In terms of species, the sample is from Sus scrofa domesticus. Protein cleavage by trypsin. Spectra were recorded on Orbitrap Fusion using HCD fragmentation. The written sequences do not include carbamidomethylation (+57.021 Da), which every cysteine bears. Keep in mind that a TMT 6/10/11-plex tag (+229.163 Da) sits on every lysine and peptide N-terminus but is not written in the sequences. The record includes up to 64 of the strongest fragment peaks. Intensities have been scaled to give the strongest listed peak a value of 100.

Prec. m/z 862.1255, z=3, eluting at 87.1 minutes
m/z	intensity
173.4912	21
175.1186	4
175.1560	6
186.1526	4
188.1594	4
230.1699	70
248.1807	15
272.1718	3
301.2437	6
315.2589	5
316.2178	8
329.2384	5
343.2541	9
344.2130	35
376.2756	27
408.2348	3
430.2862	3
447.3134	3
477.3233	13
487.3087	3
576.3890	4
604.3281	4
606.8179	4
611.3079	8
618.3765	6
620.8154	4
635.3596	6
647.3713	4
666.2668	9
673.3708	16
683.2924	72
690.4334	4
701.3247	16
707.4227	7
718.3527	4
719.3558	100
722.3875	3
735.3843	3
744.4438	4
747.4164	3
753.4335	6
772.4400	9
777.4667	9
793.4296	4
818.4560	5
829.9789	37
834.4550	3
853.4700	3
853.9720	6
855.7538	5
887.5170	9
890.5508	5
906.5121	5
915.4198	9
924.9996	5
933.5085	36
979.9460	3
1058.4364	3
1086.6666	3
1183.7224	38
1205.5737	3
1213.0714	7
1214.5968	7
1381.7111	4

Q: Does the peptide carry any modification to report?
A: No, none to report.

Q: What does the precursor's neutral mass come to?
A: Neutral mass: 2583.355 Da; formula: (m/z − 1.00728) × 3.

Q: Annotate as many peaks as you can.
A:
m/z 376.2756: y1
m/z 477.3233: y2
m/z 576.3890: y3
m/z 690.4334: y4
m/z 777.4667: y5
m/z 890.5508: y6
m/z 1086.6666: y8
m/z 1183.7224: y9
m/z 933.5085: y15++
m/z 344.2130: b1
m/z 604.3281: b3
m/z 719.3558: b4
m/z 701.3247: b10++
m/z 924.9996: y15-NH3++
m/z 316.2178: a1
m/z 408.2348: int. PPGR
m/z 683.2924: int. PPGRCD
m/z 230.1699: intact tag

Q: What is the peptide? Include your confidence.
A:
1) NPYDPPGRCDPPVISNVTK: 99%
Likely interfering peptide: LYESALAENQK (2+), giving y3 618.3765, b3 635.3596, b4 722.3875, y4 747.4164, b5 793.4296, y5 818.4560, b6 906.5121, y10 1381.7111